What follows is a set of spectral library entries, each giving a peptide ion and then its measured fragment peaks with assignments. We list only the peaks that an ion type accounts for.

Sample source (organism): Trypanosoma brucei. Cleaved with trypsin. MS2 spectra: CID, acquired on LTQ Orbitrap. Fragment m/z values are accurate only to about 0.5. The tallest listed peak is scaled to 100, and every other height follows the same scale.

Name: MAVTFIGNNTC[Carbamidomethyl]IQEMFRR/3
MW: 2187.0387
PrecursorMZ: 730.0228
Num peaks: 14
302.12 3 b3
403.15 2 b4
532.29 4 b5-H2O
550.15 5 b5
657.01 9 y16-H2O(3+) or y16-NH3(3+)
662.71 8 y16(3+)
663.39 16 b6
664.35 6 b6 isotope
763.65 100 y12(2+)
820.07 98 y13(2+)
893.65 66 y14(2+)
944.24 77 y15(2+)
993.55 19 y16(2+)
1029.17 14 y17(2+)
Match probability: 99%

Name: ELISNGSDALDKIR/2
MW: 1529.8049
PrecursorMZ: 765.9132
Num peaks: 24
416.41 47 y3
425.40 8 b4-H2O
531.41 22 y4
544.84 21 y10(2+)
588.36 55 y11(2+)
596.44 7 b6-H2O
644.78 59 y12(2+)
701.71 51 y13(2+)
715.48 73 y6
716.37 32 y6 isotope
757.03 100 prec-H2O(2+)
816.37 11 b8
830.66 7 y7
869.37 17 b9-H2O
917.58 11 y8
974.62 45 y9
975.60 11 y9 isotope
1071.55 8 y10-NH3
1088.58 30 y10
1089.70 19 y10 isotope
1097.59 8 b11-H2O
1158.67 14 y11-NH3
1175.66 60 y11
1176.74 17 y11 isotope
Match probability: 99%

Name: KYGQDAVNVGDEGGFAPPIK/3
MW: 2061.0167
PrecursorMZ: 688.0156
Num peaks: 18
436.40 3 y4-H2O
454.32 65 y4
455.37 14 y4 isotope
488.42 6 b9(2+)
638.75 5 b12(2+)
663.30 3 b6
667.32 7 b13(2+)
672.41 2 y6
729.47 3 y7
762.41 7 b7
763.49 2 b7 isotope
769.28 4 b15(2+)
796.22 18 b16-H2O(2+) or b16-NH3(2+)
805.04 100 b16(2+)
958.62 16 b19(2+) or y19-H2O(2+)
975.46 3 b9
976.44 2 b9 isotope
1087.59 3 y11
Match probability: 99%

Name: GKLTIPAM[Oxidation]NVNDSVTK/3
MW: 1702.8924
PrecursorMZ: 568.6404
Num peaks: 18
400.41 3 b4
414.97 4 b8(2+)
434.29 2 y4
495.36 5 b5-H2O
512.55 19 y9(2+) or b10-H2O(2+)
513.37 35 b5
514.37 8 b5 isotope
521.41 13 b10(2+)
549.26 3 y5
596.56 100 y11(2+)
653.02 12 y12(2+)
663.36 33 y6
664.34 8 y6 isotope
703.62 3 y13(2+)
762.46 3 y7
828.45 2 b8
876.47 6 y8
877.45 3 y8 isotope
Match probability: 99%